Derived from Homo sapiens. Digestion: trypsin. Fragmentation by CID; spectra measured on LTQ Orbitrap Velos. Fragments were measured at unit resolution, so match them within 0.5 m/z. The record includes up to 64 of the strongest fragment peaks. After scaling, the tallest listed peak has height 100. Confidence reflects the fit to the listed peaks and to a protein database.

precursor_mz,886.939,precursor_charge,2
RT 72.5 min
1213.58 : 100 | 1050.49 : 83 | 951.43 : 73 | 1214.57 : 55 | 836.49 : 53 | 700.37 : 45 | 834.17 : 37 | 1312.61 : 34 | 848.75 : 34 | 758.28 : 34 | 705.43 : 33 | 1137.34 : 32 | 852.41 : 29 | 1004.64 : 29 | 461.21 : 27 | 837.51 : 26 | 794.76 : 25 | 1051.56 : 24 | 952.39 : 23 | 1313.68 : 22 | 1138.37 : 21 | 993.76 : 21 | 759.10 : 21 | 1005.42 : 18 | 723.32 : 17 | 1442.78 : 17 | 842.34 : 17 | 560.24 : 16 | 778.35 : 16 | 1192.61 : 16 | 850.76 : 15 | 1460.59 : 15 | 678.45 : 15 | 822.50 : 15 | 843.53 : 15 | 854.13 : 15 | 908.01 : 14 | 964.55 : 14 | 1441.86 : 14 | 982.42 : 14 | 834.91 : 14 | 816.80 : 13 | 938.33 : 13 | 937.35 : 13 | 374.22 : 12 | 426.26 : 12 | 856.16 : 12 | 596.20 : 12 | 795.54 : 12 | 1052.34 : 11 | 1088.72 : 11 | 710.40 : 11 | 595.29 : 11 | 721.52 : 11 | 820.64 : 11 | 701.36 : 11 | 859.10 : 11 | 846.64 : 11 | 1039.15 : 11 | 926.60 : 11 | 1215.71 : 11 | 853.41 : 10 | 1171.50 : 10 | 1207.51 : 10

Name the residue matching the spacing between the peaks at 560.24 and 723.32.
Gap of 163.08 observed, consistent with residue mass 163.06 for tyrosine (Y).

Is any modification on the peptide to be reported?
Affirmative: a heavy SILAC label on K9 and a heavy SILAC label on K16.

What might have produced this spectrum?
SPFEVYVDK[Label:13C(6)15N(2)]SQGDASK[Label:13C(6)15N(2)]
Confidence: 99%

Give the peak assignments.
461.21 = b(4) | 560.24 = b(5) | 595.29 = y(6)-H2O | 700.37 = y(7) | 701.36 = y(7) isotope | 705.43 = b(6)-H2O | 721.52 = y(13)++ | 723.32 = b(6) | 822.50 = b(7) | 836.49 = y(8) | 837.51 = y(8) isotope | 937.35 = b(8) | 951.43 = y(9) | 952.39 = y(9) isotope | 1050.49 = y(10) | 1051.56 = y(10) isotope | 1213.58 = y(11) | 1214.57 = y(11) isotope | 1312.61 = y(12) | 1313.68 = y(12) isotope | 1460.59 = b(13)

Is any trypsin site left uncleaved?
Missed cleavages: none.